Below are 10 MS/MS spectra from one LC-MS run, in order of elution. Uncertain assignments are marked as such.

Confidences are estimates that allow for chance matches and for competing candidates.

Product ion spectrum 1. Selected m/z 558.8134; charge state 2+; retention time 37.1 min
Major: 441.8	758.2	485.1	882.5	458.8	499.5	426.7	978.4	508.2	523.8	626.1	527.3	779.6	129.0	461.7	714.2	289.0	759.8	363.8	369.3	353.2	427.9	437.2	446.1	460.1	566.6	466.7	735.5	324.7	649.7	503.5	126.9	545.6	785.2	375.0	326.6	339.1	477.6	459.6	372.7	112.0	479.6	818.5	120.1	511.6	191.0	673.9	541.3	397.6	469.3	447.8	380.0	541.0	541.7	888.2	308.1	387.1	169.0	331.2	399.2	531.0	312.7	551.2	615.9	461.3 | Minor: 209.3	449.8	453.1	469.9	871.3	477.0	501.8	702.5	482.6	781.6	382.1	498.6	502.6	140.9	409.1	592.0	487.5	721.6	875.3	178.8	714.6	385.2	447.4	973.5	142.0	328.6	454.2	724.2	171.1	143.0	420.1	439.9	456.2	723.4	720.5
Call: none found

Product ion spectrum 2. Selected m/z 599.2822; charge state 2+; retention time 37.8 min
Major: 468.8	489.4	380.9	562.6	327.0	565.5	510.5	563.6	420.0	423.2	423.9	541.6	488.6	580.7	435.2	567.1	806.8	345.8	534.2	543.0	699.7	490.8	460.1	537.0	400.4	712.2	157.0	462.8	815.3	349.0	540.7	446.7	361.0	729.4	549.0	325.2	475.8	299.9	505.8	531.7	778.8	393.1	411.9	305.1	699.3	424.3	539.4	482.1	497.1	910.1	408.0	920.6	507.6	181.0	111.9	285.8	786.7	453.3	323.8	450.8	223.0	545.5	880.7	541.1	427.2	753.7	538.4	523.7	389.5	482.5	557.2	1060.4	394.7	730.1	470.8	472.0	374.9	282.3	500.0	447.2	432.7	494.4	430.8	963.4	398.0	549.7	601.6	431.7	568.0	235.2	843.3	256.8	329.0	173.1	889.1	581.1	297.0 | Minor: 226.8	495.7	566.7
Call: unassigned

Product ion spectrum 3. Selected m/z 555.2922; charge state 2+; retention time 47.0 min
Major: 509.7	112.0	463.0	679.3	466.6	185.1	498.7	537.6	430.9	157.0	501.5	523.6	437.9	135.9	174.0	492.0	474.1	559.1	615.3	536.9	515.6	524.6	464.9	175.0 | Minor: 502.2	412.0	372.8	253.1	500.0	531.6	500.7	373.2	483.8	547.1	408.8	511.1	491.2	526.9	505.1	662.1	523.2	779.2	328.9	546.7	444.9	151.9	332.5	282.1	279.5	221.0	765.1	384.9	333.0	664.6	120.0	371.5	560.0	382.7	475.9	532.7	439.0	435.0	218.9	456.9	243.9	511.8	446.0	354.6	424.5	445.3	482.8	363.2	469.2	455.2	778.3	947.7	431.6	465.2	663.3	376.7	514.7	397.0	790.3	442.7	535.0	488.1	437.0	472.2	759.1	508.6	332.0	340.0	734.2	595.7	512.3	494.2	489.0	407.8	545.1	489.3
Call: LAFVNKM[Oxidation]DR
Estimated probability: 55%
Other contenders: IAFVNKM[Oxidation]DR - 30%
The I/L forms fit the peaks equally well.
Assignments for the leading candidate: 437.0 y3 | 679.3 y5 | 778.3 y6 | 463.0 y7^2 | 498.7 y8^2 | 185.1 b2 | 157.0 a2 or y1-H2O | 120.0 imm F

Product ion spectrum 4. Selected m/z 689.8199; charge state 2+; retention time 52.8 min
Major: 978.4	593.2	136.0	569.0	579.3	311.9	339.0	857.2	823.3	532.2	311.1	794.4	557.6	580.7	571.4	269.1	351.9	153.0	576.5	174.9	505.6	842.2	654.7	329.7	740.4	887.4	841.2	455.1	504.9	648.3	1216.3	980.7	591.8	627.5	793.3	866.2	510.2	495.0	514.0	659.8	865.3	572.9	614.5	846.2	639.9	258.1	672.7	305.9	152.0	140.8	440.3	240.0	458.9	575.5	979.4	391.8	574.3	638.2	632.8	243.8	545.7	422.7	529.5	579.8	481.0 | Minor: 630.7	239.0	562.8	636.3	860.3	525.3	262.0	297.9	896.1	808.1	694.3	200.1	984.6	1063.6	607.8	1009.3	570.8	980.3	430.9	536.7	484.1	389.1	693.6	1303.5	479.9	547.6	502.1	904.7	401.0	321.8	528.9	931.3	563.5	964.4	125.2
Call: not identified

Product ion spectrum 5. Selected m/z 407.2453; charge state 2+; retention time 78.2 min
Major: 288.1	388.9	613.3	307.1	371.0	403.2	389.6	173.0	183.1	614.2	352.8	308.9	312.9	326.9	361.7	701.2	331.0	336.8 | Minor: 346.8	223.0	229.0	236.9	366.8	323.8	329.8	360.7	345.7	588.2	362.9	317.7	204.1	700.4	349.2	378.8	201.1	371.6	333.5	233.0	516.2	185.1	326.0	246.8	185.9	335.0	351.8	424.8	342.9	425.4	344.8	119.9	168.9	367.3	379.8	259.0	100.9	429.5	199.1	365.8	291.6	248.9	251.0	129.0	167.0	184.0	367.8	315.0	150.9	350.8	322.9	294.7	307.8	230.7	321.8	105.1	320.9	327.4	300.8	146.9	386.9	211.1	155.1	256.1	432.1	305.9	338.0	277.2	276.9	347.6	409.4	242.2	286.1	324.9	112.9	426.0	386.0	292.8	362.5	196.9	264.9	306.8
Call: LSPLDIR
Estimated probability: 60%
Other contenders: n/a
Assignments: 288.1 y2 | 403.2 y3 | 516.2 y4 | 613.3 y5 | 307.1 y5^2 | 700.4 y6 | 201.1 b2 | 183.1 b2-H2O | 173.0 a2 | 614.2 y5 13C

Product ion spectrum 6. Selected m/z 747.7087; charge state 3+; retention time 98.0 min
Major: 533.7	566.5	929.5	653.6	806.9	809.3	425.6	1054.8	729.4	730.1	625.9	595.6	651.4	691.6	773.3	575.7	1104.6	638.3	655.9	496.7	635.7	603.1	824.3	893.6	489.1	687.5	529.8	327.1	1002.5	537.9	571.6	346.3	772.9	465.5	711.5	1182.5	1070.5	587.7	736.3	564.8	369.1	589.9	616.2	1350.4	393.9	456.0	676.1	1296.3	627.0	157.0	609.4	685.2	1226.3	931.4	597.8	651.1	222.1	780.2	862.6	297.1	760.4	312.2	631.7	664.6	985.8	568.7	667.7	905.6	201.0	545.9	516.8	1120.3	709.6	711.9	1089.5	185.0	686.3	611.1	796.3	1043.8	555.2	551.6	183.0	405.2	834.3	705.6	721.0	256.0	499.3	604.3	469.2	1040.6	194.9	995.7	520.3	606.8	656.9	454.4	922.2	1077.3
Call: no confident match

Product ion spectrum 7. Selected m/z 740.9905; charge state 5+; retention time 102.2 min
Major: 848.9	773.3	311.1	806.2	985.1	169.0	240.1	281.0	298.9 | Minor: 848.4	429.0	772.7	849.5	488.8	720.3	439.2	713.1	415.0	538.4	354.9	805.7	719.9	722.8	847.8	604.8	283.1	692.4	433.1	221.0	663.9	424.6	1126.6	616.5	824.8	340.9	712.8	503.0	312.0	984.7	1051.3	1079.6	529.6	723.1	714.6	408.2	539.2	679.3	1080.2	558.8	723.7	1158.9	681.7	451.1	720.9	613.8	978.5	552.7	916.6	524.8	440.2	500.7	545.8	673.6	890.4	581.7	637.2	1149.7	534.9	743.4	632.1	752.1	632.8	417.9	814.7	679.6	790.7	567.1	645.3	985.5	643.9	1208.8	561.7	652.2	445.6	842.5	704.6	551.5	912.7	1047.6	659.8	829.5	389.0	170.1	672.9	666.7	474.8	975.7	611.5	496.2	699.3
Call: AAPAPAAAKPALQQVSAPVDFAALGDRPEERVPM[Oxidation]SR
Estimated probability: 85%
Other contenders: n/a
Mods: oxidation on M34
Cleavages seen: 8 of 35
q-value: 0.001
From protein: Dihydrolipoyllysine-residue succinyltransferase component of 2-oxoglutarate dehydrogenase complex (sucB, P52993)
Residues: 159-194
Organism: Cupriavidus necator
Assignments: 890.4 y7 | 1079.6 y19^2 | 806.2 y22^3 | 848.9 y23^3 | 985.1 y27^3 | 240.1 b3 | 311.1 b4 | 408.2 b5 | 643.9 b14^2 | 743.4 y6-H2O | 829.5 b10-NH3 | 772.7 b17^2 or y21^3

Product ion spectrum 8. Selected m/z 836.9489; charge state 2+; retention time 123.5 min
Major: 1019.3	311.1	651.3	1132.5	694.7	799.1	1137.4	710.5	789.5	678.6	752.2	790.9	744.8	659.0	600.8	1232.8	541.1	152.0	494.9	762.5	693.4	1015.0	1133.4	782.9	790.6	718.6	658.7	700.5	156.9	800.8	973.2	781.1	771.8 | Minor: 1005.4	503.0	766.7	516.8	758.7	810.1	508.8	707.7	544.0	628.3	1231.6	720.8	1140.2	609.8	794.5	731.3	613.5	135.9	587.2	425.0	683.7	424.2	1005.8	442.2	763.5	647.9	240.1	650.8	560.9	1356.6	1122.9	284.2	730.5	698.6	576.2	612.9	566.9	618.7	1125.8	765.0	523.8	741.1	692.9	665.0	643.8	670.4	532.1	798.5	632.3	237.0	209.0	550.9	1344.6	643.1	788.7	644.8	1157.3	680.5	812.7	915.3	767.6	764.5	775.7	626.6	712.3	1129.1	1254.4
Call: not identified

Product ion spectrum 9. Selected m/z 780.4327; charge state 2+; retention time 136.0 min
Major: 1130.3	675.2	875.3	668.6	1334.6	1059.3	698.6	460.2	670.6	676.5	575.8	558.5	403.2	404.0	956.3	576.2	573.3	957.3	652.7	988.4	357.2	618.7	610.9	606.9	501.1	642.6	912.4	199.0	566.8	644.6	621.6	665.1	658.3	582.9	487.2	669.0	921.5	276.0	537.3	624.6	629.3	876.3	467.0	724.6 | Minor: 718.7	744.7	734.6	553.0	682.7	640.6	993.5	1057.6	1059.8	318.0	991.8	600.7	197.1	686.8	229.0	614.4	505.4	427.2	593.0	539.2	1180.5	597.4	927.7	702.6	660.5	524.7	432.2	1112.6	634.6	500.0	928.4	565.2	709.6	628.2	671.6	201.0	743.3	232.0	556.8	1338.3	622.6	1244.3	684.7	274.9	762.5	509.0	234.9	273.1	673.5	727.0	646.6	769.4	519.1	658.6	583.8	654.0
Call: unknown

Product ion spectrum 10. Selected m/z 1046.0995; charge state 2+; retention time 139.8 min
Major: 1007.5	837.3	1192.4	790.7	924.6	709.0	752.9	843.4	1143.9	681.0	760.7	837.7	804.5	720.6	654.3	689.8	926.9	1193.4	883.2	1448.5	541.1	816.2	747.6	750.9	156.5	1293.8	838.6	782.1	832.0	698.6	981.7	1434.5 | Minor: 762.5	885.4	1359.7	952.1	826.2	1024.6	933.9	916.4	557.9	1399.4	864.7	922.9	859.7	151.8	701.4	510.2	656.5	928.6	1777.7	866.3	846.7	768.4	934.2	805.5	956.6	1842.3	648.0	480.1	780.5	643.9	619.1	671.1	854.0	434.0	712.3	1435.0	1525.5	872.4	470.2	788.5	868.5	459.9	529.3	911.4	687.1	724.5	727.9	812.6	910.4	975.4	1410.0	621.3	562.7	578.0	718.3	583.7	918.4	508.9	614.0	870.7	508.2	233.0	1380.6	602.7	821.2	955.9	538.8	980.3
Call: no reliable match

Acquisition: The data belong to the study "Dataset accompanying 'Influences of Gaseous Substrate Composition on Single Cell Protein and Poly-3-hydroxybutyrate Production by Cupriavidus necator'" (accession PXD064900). Biological source: Cupriavidus necator H16. The sample: strain: H16 (ATCC 17699); material: cell pellet; medium: defined minimal medium DSM 55 modified. Peptides were generated by digestion with trypsin. Acquisition was done on Orbitrap Fusion Lumos. Fragment tolerance: 0.5 m/z.